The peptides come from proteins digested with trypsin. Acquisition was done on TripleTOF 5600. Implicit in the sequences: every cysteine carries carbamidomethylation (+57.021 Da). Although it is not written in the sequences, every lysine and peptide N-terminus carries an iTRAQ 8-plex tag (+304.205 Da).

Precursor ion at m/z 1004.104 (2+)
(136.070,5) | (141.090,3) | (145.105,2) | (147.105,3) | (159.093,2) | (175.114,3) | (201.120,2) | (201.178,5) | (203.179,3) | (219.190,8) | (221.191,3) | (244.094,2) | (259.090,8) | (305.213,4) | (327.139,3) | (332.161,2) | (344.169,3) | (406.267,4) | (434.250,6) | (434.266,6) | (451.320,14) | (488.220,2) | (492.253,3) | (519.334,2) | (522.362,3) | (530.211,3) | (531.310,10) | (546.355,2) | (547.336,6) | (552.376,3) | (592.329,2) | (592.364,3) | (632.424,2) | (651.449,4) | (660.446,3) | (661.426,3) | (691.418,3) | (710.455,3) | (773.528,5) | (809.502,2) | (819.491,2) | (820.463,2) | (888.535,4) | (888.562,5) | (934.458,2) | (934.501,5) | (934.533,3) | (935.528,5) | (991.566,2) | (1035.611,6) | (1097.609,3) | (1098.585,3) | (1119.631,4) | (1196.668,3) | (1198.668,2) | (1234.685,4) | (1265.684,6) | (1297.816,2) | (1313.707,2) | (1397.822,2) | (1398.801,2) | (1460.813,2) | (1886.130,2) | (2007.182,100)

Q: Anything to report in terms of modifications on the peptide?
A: No.

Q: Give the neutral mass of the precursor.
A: 2006.193 Da [(m/z − 1.00728) × 2].

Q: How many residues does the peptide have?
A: Residues: 12.

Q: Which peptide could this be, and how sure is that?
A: ELLLDFYVTSAK (prob. 0.99)

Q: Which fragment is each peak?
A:
mz,ion
305.213,cleaved tag
406.267,a1
434.250,b1
451.320,y1
519.334,a2
522.362,y2
547.336,b2
592.364,y3-NH3
632.424,a3
809.502,y5
888.535,b5
1035.611,b6
1119.631,y7
1198.668,b7
1234.685,y8
1398.801,b9
1460.813,y10

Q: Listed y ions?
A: y1, y2, y5, y7, y8 and y10.

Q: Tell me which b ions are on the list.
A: b1, b2, b5, b6, b7 and b9.